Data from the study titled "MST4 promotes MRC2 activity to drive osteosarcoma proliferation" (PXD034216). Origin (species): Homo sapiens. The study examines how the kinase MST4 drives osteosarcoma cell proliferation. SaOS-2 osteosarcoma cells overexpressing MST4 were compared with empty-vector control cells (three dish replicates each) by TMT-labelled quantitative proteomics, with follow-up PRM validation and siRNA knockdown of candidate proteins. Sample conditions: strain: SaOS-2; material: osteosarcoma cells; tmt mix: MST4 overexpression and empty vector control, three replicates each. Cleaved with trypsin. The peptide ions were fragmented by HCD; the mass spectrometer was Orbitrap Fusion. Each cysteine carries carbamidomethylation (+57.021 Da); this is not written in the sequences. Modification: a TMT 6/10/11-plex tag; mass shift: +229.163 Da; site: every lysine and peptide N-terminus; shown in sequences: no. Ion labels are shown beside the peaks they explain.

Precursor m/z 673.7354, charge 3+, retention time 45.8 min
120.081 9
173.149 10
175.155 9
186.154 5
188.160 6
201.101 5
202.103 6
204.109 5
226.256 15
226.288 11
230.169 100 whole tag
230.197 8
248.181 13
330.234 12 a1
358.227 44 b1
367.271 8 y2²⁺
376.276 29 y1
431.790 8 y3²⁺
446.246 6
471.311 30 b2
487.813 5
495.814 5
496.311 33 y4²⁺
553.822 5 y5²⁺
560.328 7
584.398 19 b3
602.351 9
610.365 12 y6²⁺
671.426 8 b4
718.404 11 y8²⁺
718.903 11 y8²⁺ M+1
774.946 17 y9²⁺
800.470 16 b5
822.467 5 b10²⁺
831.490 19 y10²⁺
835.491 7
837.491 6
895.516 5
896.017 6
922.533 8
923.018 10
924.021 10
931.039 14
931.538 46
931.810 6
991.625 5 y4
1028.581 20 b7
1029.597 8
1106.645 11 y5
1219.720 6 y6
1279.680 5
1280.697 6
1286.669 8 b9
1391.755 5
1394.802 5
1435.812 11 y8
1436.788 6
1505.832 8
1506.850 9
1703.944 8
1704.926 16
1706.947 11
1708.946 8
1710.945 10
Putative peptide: QLLSELDEEKK 99%
Chemical formula: C81[13C]12H158N17[15N]3O28; Calculated mass: 2018.1868 Da; Precursor error: -1.2 ppm; Share of listed intensity explained: 56%; Backbone bonds with an ion: 10 of 10; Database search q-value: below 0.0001